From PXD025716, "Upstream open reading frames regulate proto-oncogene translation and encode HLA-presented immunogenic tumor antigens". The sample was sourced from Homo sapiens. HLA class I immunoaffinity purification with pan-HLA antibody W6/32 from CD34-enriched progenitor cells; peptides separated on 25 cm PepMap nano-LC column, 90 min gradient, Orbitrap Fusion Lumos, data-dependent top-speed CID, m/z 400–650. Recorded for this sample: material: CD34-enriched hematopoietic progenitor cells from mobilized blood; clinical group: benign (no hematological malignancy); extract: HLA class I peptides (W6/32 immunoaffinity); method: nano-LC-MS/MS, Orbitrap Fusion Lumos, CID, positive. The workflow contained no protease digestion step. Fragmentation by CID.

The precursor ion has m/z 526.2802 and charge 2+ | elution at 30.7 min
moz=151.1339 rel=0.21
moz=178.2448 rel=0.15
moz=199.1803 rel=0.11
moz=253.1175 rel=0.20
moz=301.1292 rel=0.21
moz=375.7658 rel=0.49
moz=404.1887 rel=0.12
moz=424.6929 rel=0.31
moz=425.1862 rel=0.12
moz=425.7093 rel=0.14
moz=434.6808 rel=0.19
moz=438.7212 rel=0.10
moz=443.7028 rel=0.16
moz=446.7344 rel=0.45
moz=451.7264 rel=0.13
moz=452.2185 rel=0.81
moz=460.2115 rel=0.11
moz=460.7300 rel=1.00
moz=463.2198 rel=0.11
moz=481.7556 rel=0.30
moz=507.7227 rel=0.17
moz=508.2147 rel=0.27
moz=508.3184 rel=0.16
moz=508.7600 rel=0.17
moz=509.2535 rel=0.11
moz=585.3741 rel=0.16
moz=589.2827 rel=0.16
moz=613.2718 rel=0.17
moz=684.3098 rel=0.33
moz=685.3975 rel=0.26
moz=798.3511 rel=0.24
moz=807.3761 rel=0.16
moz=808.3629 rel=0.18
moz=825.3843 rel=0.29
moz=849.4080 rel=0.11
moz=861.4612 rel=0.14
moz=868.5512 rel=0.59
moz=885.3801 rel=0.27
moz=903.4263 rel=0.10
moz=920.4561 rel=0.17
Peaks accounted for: 825.3843 [y7], 849.4080 [b7], 920.4561 [b8], 460.7300 [b8^2], 807.3761 [y7-18], 808.3629 [y7-17], 404.1887 [y7-18^2], 903.4263 [b8-17], 451.7264 [b8-18^2], 452.2185 [b8-17^2], 199.1803 [a2]
Peptide matches:
#1 LLQEHNNAL | 0.90
PTMs: none
Monoisotopic mass: 1050.5458 Da
Error: +0.0 ppm
Explained intensity: 33%
Bond coverage: 3 of 8
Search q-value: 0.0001
From protein: Optineurin (OPTN, Q96CV9)
Residues the ladder does not order: Q3-N7
Further peaks fit a co-eluting peptide: YHNPTANSF/2 at m/z 525.73, with 253.1175 [y2], 301.1292 [b2], 613.2718 [b5], 684.3098 [b6], 798.3511 [b7], 885.3801 [b8]